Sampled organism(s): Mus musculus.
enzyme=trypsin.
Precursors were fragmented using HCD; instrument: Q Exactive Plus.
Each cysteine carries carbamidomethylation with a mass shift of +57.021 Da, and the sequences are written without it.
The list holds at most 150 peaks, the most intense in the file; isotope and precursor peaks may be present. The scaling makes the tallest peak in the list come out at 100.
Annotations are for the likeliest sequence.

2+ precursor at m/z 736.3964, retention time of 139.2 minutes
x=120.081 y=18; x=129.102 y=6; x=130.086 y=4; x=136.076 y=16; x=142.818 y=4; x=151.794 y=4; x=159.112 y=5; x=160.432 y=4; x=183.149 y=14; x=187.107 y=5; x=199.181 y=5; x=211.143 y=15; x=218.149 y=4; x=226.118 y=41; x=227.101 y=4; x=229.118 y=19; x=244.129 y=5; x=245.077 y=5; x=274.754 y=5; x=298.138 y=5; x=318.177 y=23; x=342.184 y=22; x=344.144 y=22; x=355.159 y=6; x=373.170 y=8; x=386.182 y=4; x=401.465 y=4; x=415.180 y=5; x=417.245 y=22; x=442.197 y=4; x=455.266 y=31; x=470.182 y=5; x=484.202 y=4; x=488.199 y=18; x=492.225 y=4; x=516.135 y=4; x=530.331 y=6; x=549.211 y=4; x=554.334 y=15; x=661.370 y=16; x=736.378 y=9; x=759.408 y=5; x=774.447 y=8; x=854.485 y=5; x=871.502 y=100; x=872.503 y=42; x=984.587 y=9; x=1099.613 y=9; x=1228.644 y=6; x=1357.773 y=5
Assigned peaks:
y3 318.18
y4 417.25
y5 530.33
y6 661.37
y7 774.45
y8 871.50
y9 984.59
y10 1099.61
y11 1228.64
b3 244.13
b4 373.17
b5 488.20
y1-H2O 129.10
y1-NH3 130.09
y8-NH3 854.49
b3-H2O 226.12
b4-H2O 355.16
b5-H2O 470.18
int. SV-CO 159.11
int. IP-CO 183.15
int. SV 187.11
int. IP 211.14
int. VE 229.12
int. ED 245.08
int. PIM 342.18
int. VED 344.14
int. IPIM 455.27
int. PIMLV 554.33
y8 isotope 872.50
Peptide call: GSVEDIPIMLVGNK 0.99
Modifications: none
Theoretical neutral mass: 1470.7752 Da
Mass error: +2.1 ppm
Intensity explained: 80%
Protein match: GTP-binding protein Di-Ras1 (Diras1, Q91Z61)
Protein positions: 109-122
Precursor neutral mass: 1470.778 Da
Order not shown by the fragments: G1-V3, G12-K14